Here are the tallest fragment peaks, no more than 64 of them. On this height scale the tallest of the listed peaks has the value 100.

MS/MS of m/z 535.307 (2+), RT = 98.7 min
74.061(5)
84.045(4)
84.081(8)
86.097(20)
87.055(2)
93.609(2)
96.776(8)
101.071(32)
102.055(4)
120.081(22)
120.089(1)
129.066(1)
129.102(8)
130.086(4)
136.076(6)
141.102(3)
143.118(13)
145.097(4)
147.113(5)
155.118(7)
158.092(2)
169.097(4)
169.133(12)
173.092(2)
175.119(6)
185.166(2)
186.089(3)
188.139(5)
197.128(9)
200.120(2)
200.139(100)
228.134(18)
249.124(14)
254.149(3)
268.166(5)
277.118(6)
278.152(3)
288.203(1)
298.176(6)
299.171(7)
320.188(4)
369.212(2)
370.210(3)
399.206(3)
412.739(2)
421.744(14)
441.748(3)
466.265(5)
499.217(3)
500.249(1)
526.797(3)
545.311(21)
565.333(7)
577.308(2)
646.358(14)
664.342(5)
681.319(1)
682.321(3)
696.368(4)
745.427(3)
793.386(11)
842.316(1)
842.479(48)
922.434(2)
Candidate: [Carbamidomethyl]-AVPVTPAVMK
Posterior probability: 0.85
Molecular formula: C48H84N12O13S
Cleavages seen: 7 of 9
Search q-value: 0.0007
Precursor neutral mass: 1068.599 Da
Peak assignments:
74.061(5) Imm-T
84.045(4) n/a
84.081(8) Imm-K-NH3
86.097(20) n/a
87.055(2) n/a
93.609(2) n/a
96.776(8) n/a
101.071(32) a1
102.055(4) n/a
120.081(22) n/a
120.089(1) n/a
129.066(1) b1
129.102(8) y1-H2O
130.086(4) y1-NH3
136.076(6) n/a
141.102(3) internal PA-CO
143.118(13) n/a
145.097(4) n/a
147.113(5) y1
155.118(7) n/a
158.092(2) n/a
169.097(4) internal PA
169.133(12) internal VP-CO
173.092(2) n/a
175.119(6) n/a
185.166(2) n/a
186.089(3) n/a
188.139(5) n/a
197.128(9) internal VP
200.120(2) n/a
200.139(100) a2
228.134(18) b2
249.124(14) n/a
254.149(3) n/a
268.166(5) internal PAV
277.118(6) n/a
278.152(3) y2
288.203(1) n/a
298.176(6) internal PVT
299.171(7) n/a
320.188(4) n/a
369.212(2) internal VTPA
370.210(3) n/a
399.206(3) internal PAVM
412.739(2) y8-H2O++
421.744(14) y8++
441.748(3) n/a
466.265(5) internal PVTPA
499.217(3) n/a
500.249(1) n/a
526.797(3) precursor-NH3++
545.311(21) y5
565.333(7) internal PVTPAV
577.308(2) n/a
646.358(14) y6
664.342(5) n/a
681.319(1) n/a
682.321(3) n/a
696.368(4) n/a
745.427(3) y7
793.386(11) n/a
842.316(1) n/a
842.479(48) y8
922.434(2) n/a

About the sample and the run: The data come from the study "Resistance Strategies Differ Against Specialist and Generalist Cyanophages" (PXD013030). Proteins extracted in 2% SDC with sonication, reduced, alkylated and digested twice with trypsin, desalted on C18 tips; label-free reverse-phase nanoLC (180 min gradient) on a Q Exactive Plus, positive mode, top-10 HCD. Experimental condition: organism: Synechococcus; treatment: cyanophage infection. Protein digestion was performed with trypsin. Note that fragmentation was by HCD.